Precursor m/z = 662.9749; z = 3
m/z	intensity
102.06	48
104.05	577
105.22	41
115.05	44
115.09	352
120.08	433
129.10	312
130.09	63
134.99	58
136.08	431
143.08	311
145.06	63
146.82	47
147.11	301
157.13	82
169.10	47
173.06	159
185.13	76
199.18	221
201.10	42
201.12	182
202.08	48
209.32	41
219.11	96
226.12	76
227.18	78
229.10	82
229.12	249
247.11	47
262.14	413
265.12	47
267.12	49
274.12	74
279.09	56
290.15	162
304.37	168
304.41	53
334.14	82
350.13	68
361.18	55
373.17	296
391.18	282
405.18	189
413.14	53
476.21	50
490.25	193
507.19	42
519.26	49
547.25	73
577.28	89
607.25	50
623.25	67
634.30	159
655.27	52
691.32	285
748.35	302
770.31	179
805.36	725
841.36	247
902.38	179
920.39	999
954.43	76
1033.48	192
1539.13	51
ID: AAMYDAFALIDGGGGSVEDK, confident, 99%
Mods: none; Formula: C86H131N21O31S; Calculated monoisotopic mass: 1985.9041 Da; Precursor error: -0.6 ppm; Bonds covered: 16 of 19; Peptide ends: one end was not made by the enzyme
Labelled peaks:
102.06	48	E immonium
104.05	577	M immonium
105.22	41	?
115.05	44	internal GG
115.09	352	a2
120.08	433	F immonium
129.10	312	y1-H2O
130.09	63	y1-NH3
134.99	58	?
136.08	431	Y immonium
143.08	311	b2
145.06	63	internal GS
146.82	47	?
147.11	301	y1
157.13	82	internal AL-CO
169.10	47	?
173.06	159	internal DG
185.13	76	internal AL
199.18	221	internal LI-CO
201.10	42	?
201.12	182	internal ID-CO
202.08	48	internal GGS
209.32	41	?
219.11	96	internal AF
226.12	76	?
227.18	78	internal LI
229.10	82	?
229.12	249	internal ID
247.11	47	?
262.14	413	y2
265.12	47	?
267.12	49	?
274.12	74	b3
279.09	56	internal YD
290.15	162	internal AFA
304.37	168	?
304.41	53	?
334.14	82	internal DAF
350.13	68	internal YDA
361.18	55	?
373.17	296	y3-H2O
391.18	282	y3
405.18	189	internal DAFA
413.14	53	?
476.21	50	?
490.25	193	y4
507.19	42	?
519.26	49	?
547.25	73	?
577.28	89	y5
607.25	50	?
623.25	67	b6
634.30	159	y6
655.27	52	?
691.32	285	y7
748.35	302	y8
770.31	179	b7
805.36	725	y9
841.36	247	b8
902.38	179	y10-H2O
920.39	999	y10
954.43	76	b9
1033.48	192	y11
1539.13	51	?

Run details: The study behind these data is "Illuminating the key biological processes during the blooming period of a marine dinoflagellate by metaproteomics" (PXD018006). The sample originates from Prorocentrum donghaiense. Experimental condition: material: cells (field phytoplankton); setting: coastal sea, dinoflagellate bloom area; extract: tryptic peptides, high-pH reversed-phase fraction. Proteins were proteolysed with trypsin. Fragmentation was carried out by HCD, with Q Exactive HF as the instrument.